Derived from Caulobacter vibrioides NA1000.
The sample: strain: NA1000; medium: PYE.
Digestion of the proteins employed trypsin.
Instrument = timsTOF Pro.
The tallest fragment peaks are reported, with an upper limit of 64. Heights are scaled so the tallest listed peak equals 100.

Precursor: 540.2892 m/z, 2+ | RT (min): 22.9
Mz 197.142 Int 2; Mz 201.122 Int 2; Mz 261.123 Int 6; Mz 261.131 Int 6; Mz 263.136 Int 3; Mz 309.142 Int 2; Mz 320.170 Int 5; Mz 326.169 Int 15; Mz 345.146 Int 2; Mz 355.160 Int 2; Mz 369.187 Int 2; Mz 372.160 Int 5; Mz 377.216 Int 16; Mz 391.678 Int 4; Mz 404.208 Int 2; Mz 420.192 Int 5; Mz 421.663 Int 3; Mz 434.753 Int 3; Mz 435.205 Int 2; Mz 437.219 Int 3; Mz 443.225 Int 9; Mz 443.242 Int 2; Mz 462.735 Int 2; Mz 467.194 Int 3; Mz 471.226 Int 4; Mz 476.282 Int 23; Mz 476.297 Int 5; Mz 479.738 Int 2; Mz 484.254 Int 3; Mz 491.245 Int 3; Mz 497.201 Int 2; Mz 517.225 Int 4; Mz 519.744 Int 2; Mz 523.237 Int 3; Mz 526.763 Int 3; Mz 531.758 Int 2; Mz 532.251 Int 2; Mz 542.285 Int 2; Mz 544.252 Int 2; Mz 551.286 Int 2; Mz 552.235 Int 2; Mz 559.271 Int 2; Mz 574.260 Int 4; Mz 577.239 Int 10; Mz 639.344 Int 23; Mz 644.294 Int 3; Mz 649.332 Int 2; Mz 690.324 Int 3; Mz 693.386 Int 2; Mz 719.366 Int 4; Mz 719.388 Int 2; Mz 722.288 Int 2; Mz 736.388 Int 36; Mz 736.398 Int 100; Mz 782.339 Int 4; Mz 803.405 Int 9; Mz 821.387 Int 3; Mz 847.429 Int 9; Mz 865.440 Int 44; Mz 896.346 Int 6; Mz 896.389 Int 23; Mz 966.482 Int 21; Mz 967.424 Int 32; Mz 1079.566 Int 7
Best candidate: LTEPYVTTR
How sure: 0.99
Modifications: none
Formula: C48H78N12O16
Error: -1.9 ppm
Backbone bonds with an ion: 6 of 8
Source protein: histidine kinase (ntrY, A0A0H3C8W0)
Species: Caulobacter vibrioides
Precursor neutral mass: 1078.564 Da
Assigned peaks:
int(VT): 201.122
int(PY): 261.123
b3-H2O: 326.169
y3: 377.216
y4: 476.282
y5: 639.344
y6-NH3: 719.366
y6: 736.398
y7-H2O: 847.429
y7: 865.440
y8: 966.482
parent: 1079.566